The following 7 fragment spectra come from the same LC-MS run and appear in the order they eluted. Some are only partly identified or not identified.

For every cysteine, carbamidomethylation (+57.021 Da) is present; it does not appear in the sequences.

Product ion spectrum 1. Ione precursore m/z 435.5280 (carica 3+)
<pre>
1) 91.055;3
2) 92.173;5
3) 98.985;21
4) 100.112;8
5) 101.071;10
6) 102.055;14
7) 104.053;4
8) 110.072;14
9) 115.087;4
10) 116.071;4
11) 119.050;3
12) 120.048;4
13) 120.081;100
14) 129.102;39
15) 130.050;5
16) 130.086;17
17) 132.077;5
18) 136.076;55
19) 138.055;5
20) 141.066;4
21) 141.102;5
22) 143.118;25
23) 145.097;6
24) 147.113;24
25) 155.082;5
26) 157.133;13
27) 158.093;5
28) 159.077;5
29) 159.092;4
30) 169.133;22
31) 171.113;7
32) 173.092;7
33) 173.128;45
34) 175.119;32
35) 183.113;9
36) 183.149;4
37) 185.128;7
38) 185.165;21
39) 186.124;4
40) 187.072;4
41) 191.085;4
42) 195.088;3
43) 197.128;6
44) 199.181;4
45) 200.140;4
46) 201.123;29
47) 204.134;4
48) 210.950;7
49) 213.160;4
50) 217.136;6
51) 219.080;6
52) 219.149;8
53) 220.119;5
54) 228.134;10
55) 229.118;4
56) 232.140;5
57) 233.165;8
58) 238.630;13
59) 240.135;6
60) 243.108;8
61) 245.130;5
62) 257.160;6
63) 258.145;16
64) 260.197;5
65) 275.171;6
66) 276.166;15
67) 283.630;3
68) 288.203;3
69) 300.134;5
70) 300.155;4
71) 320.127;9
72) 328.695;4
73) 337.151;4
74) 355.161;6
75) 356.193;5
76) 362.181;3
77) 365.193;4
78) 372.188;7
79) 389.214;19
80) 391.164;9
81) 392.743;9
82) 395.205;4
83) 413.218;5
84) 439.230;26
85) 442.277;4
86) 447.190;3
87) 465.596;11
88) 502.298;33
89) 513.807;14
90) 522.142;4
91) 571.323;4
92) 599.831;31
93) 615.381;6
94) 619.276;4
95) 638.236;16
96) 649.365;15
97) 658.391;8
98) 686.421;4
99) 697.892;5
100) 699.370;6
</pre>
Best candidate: none found
A peptide near this m/z would explain some peaks: TAM(+15.99)AIDAIINQK (3+), giving y1 = 147.113; b2 = 173.092; y2 = 275.171; b3 = 320.127; y3 = 389.214; b4 = 391.164; y4 = 502.298; y5 = 615.381; b6 = 619.276; y6 = 686.421

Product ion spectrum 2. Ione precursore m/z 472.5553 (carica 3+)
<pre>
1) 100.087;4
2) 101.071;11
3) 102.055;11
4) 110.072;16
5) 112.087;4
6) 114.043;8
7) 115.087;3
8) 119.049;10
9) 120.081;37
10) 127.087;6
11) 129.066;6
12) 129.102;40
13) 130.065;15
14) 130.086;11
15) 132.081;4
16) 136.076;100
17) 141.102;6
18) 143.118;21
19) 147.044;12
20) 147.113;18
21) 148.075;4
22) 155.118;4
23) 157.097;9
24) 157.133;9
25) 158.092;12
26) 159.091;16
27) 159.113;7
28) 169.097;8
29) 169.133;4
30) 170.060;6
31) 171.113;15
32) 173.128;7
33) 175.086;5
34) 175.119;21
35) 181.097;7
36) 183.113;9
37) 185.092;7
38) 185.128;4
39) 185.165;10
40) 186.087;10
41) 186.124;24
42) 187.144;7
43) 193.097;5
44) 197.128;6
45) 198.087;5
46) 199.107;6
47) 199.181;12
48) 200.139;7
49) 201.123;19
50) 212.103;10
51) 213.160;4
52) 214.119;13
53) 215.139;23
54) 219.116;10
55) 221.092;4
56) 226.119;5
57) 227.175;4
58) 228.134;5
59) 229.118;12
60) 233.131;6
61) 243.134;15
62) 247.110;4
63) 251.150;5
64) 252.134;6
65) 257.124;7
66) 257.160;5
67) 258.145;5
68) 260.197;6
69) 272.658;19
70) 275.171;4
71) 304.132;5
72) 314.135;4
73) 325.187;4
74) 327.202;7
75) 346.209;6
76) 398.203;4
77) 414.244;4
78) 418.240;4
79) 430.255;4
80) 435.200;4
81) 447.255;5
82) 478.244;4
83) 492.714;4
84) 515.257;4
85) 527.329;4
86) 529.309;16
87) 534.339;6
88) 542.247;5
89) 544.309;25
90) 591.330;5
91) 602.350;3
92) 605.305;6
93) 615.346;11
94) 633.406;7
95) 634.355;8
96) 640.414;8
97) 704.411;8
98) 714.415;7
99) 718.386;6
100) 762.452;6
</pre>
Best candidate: no confident match

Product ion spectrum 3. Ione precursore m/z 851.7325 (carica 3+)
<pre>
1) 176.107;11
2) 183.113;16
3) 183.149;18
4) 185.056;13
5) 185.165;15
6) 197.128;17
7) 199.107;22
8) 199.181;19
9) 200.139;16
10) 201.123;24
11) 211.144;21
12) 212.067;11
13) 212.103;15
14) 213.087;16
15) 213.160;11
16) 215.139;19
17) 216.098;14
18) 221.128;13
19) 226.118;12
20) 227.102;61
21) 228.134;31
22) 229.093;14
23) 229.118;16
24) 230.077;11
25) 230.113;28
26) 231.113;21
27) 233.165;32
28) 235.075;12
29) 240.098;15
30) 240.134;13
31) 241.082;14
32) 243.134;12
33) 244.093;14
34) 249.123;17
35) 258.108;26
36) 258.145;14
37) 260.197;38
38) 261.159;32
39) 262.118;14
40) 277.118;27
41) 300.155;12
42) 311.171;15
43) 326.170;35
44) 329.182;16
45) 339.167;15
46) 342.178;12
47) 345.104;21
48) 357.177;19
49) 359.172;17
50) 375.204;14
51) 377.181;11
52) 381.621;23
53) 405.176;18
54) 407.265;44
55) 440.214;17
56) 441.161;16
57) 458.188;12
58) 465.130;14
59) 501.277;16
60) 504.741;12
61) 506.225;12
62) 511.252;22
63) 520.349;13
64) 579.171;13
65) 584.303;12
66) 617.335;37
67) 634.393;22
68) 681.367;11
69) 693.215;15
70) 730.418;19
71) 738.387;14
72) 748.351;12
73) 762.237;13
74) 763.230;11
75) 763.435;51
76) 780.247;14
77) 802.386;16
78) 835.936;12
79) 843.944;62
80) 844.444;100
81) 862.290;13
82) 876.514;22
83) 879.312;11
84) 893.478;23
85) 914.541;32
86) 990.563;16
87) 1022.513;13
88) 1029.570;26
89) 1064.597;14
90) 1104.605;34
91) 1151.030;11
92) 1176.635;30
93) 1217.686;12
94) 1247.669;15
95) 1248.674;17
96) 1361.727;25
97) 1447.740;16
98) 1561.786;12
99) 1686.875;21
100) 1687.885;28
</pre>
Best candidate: unknown

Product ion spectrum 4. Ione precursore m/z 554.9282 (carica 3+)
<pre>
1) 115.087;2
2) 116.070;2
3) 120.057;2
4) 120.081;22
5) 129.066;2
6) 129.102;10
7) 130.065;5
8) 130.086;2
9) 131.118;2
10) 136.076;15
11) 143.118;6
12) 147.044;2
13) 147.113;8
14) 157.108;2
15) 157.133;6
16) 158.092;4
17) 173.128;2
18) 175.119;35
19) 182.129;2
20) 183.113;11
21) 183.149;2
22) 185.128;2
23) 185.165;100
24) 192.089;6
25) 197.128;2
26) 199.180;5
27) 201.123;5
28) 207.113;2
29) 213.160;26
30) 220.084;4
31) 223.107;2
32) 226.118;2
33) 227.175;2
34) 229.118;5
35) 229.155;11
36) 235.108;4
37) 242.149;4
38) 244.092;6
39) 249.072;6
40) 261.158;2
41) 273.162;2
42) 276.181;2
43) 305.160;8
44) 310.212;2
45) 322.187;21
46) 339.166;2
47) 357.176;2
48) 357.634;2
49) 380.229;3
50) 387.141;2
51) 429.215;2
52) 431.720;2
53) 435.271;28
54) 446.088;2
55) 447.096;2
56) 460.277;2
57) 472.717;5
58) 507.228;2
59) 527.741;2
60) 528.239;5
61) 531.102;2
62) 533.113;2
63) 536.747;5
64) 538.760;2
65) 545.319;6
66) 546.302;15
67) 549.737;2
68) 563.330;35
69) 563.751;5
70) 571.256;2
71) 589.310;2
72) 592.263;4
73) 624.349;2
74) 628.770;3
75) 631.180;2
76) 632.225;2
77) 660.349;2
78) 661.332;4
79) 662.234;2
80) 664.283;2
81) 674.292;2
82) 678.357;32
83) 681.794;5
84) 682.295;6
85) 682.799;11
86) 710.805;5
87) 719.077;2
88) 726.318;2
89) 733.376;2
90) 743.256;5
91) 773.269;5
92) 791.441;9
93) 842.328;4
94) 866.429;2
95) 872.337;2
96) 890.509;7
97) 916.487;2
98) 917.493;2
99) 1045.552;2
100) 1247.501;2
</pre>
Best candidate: none found

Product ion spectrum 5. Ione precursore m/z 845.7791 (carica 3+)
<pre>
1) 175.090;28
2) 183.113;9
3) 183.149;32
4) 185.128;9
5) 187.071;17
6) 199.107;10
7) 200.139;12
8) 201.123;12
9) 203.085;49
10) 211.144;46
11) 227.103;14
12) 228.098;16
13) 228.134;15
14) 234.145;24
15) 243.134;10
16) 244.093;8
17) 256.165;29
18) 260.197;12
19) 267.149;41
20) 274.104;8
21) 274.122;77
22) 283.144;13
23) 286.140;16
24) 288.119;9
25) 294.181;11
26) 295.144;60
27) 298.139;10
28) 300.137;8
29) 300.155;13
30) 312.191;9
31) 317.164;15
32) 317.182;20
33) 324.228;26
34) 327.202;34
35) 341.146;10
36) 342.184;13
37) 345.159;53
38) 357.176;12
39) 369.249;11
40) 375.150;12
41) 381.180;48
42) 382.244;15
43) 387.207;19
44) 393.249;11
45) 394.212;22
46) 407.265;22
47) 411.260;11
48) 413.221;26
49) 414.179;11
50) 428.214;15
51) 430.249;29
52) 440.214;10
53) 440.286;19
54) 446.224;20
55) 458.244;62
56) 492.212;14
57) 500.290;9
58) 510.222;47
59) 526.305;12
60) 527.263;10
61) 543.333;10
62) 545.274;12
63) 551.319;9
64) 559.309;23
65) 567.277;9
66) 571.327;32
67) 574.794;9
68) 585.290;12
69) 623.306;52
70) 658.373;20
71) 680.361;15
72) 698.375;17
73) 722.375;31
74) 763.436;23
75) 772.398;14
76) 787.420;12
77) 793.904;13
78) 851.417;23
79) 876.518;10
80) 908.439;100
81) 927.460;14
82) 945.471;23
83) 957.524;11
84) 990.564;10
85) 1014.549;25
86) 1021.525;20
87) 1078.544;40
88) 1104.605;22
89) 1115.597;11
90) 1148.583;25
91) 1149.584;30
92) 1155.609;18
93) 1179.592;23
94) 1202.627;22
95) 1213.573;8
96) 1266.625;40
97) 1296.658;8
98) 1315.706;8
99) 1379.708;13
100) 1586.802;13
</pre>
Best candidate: not identified
A peptide near this m/z would explain some peaks: AMAALLSGETPLLSTGLGEVLEM(+15.99)SK (3+), giving b2 = 203.085; y2 = 234.145; b3 = 274.122; b4 = 345.159; y3 = 381.180; b5 = 458.244; y4 = 510.222; b6 = 571.327; y5 = 623.306; y6 = 722.375; y7 = 851.417; y8 = 908.439; b10 = 945.471; y9 = 1021.525; y10 = 1078.544; b12 = 1155.609; y11 = 1179.592; y12 = 1266.625; y13 = 1379.708

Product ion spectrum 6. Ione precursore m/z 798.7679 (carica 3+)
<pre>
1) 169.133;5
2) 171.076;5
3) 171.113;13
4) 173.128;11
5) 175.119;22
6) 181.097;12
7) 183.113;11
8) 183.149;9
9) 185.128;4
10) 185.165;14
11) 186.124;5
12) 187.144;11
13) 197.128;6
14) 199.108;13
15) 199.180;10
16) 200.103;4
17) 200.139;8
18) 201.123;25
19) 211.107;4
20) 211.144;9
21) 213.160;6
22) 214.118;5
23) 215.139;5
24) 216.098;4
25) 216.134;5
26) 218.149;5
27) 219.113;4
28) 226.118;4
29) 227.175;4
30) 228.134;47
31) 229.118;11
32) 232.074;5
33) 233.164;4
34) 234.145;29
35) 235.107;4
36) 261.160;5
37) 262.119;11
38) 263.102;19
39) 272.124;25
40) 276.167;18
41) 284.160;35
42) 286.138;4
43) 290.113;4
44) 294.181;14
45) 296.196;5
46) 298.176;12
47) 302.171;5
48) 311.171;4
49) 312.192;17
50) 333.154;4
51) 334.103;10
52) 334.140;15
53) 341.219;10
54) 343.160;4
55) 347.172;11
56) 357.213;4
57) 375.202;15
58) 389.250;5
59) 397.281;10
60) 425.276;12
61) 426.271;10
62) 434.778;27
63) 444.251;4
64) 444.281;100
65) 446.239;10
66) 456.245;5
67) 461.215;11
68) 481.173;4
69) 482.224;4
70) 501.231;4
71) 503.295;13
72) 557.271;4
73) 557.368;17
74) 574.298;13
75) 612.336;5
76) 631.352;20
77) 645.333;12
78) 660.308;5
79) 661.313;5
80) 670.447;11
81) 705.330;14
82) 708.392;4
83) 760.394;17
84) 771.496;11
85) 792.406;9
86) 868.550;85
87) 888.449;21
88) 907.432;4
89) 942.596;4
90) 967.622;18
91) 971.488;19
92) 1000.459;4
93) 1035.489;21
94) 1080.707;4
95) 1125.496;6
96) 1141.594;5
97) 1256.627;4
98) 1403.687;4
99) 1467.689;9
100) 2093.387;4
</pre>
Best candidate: not identified
A peptide near this m/z would explain some peaks: GVDLNLLTVFDAVM(+15.99)QEQNITR (3+), giving y1 = 175.119; b3 = 272.124; y2 = 276.167; y3 = 389.250; y4 = 503.295; b6 = 612.336; y5 = 631.352; y6 = 760.394; y7 = 888.449; y8 = 1035.489; y12 = 1467.689

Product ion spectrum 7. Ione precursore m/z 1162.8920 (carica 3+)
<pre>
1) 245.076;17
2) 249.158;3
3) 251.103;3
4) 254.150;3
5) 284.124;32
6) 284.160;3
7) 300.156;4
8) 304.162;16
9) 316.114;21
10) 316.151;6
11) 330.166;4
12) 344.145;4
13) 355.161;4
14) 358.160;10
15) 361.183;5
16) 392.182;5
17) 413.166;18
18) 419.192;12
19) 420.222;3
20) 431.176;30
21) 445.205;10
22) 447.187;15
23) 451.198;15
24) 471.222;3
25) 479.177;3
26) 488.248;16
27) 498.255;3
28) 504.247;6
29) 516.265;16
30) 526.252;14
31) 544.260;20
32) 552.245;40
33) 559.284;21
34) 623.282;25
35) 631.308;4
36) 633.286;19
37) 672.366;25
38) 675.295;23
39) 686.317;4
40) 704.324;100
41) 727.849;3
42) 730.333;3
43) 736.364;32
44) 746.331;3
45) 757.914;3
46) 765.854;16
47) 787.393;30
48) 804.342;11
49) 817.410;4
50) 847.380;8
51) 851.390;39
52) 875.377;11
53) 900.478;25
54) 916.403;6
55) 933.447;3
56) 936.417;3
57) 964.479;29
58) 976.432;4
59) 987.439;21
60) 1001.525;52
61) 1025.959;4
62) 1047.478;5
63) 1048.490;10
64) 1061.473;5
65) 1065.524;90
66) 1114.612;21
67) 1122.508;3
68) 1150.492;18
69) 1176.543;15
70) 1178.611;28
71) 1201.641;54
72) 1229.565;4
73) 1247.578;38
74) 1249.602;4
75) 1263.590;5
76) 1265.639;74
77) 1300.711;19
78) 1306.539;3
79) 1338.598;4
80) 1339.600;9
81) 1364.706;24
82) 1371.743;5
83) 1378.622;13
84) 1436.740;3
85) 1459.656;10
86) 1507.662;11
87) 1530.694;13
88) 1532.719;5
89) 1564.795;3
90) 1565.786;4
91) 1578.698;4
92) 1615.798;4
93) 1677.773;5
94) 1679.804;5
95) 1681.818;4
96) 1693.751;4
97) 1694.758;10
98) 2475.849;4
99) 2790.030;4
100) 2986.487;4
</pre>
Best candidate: not identified
A peptide near this m/z would explain some peaks: SIDDIPKDYEAPDAYLDEAVSITIDLATM(+15.99)ER (3+), giving y2 = 304.162; b3 = 316.151; b4 = 431.176; y3 = 451.198; b5 = 544.260; y4 = 552.245; y5 = 623.282; y6 = 736.364; y7 = 851.390; y8 = 964.479; y9 = 1065.524; b10 = 1176.543; y10 = 1178.611; b11 = 1247.578; y11 = 1265.639; y12 = 1364.706; b13 = 1459.656; b14 = 1530.694; y14 = 1564.795; b15 = 1693.751

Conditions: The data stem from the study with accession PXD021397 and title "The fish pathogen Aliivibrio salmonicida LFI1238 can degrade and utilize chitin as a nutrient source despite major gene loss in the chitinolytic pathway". The sample originates from Aliivibrio salmonicida LFI1238. The sample: strain: LFI1238; medium: minimal medium with 1% beta-chitin as sole carbon source; time: mid-exponential phase. The peptides come from proteins digested with trypsin. Spectra were recorded on Q Exactive using HCD fragmentation.